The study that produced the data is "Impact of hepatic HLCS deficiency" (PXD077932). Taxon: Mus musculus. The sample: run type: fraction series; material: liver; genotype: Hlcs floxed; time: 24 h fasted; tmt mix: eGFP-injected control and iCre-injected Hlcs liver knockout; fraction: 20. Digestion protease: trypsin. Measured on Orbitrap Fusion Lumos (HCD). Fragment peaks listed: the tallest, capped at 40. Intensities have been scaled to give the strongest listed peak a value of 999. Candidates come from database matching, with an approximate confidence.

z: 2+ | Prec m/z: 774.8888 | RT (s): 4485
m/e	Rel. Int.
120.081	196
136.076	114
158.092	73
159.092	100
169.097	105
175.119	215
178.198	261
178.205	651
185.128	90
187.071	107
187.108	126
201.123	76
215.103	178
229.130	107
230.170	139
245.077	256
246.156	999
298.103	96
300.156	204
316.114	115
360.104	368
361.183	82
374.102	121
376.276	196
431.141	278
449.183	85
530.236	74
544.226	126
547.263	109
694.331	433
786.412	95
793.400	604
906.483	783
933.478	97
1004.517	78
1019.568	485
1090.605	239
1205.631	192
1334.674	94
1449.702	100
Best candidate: VDEDALLVFWDAR (firm, 99%)
PTMs: none; Elemental formula: C71H105N17O22; Monoisotopic mass: 1547.7620 Da; Error: +0.7 ppm; Explained intensity: 77%; Cleavages seen: 12 of 12; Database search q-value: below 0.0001; Protein match: WD repeat-containing protein 89 (Wdr89, Q9D0R9); Position in protein: 137-149; Precursor neutral mass: 1547.763 Da; Order not shown by the fragments: none
What each peak is: 120.081: immonium F; 158.092: y1-NH3; 159.092: immonium W; 175.119: y1; 185.128: AL internal; 187.071: DA internal; 187.108: a2; 215.103: b2; 229.130: y2-NH3; 245.077: DE internal; 246.156: y2; 298.103: EDA-H2O internal; 300.156: DAL internal; 316.114: EDA internal; 360.104: DED internal; 361.183: y3; 431.141: DEDA internal; 449.183: FWD internal; 530.236: y4-NH3; 547.263: y4; 694.331: y5; 793.400: y6; 906.483: y7; 1019.568: y8; 1090.605: y9; 1205.631: y10; 1334.674: y11; 1449.702: y12